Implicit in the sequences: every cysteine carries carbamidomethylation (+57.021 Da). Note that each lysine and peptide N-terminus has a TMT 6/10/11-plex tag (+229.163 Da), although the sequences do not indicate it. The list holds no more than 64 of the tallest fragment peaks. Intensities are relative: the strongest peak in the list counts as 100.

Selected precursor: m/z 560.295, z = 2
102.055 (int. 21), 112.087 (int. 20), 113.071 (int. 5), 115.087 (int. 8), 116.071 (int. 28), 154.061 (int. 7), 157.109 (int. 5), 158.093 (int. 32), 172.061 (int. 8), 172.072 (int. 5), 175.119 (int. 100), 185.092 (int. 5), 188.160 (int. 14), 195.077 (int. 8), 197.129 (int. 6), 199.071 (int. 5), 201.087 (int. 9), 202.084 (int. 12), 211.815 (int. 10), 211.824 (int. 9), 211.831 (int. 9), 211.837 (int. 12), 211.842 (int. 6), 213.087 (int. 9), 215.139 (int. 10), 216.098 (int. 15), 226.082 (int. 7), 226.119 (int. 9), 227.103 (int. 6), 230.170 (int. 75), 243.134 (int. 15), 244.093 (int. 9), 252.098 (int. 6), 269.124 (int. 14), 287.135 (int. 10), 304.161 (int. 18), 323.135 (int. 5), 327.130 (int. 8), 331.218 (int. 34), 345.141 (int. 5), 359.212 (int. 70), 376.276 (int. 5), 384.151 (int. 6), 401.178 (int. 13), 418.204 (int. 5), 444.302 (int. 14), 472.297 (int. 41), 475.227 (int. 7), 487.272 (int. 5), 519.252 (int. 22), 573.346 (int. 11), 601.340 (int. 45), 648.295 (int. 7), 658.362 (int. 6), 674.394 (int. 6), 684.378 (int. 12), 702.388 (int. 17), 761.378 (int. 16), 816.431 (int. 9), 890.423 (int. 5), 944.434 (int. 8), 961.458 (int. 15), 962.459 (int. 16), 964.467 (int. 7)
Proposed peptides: {"EIETNER": "secure"}
PTMs: only the fixed ones | Formula: C43[13C]4H79N12[15N]O18 | Theoretical neutral mass: 1118.5771 Da | Explained intensity: 69% | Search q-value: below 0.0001 | Precursor neutral mass: 1118.575 Da | Residues the ladder does not order: none
Fragment annotation: immonium E at 102.055; immonium R-NH3 at 112.087; y1-H2O at 157.109; y1-NH3 at 158.093; y1 at 175.119; int(IE-CO) at 215.139; int(TN) at 216.098; int(NE-H2O) at 226.082; whole tag at 230.170; int(IE) at 243.134; int(NE) at 244.093; y2-NH3 at 287.135; y2 at 304.161; int(ETN-H2O) at 327.130; a1 at 331.218; int(ETN) at 345.141; b1 at 359.212; y3-NH3 at 401.178; y3 at 418.204; a2 at 444.302; b2 at 472.297; y4 at 519.252; a3 at 573.346; b3 at 601.340; y5 at 648.295; a4 at 674.394; b4-H2O at 684.378; b4 at 702.388; y6 at 761.378; b5 at 816.431

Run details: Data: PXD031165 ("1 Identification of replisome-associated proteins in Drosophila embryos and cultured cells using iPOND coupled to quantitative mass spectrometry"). The sample originates from Drosophila melanogaster. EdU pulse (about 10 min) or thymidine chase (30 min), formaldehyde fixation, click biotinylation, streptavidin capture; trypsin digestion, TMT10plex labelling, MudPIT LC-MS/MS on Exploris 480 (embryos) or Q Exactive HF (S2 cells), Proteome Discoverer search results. Sample conditions: material: whole embryos; time: 3-5 h after egg laying (post-MZT); extract: iPOND streptavidin pull-down of EdU-labelled nascent chromatin; multiplexed conditions: EdU pulse and thymidine chase replicates. Digestion was done with trypsin. Fragmentation was done with HCD.